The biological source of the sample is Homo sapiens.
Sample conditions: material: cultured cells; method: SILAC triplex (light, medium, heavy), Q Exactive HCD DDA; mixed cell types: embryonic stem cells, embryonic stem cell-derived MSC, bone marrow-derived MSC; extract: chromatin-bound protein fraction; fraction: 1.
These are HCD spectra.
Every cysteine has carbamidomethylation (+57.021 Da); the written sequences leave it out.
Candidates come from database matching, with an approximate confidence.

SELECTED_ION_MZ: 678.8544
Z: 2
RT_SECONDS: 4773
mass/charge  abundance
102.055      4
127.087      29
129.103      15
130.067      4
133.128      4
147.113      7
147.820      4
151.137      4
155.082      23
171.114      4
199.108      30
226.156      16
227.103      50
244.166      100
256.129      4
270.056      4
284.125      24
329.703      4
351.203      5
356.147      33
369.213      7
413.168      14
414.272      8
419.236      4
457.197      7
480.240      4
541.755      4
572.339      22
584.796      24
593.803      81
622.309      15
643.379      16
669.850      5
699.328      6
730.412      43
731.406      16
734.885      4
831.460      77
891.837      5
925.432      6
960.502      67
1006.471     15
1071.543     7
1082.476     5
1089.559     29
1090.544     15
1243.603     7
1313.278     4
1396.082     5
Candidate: LGPEETSASAGLPK
Confidence: high
Modifications: none
Calculated mass: 1355.6933 Da
Precursor mass error: +0.7 ppm
Matched intensity: 82%
Bonds covered: 10 of 13
Neutral mass: 1355.694 Da
Residues whose order the peaks leave open: P3-E4, S9-A10, G11-L12
Interpreted peaks: 244.166 [y2]; 593.803 [y12^2]; 831.460 [y9]; 960.502 [y10]; 227.103 [internal PE]; 730.412 [y8]; 356.147 [internal PEE]; 199.108 [internal PE-CO]; 127.087 [internal GP-CO]; 584.796 [y12-H2O^2]; 284.125 [internal GPE]; 155.082 [internal GP]; 572.339 [y6]; 226.156 [y2-H2O]; 643.379 [y7]; 622.309 [y13^2]; 129.103 [y1-H2O]; 413.168 [internal GPEE]; 414.272 [y4]; 457.197 [internal PEET]; 147.113 [y1]; 1071.543 [y11-H2O]; 925.432 [b10-H2O]; 669.850 [precursor-H2O^2]; 171.114 [b2]; 102.055 [immonium E]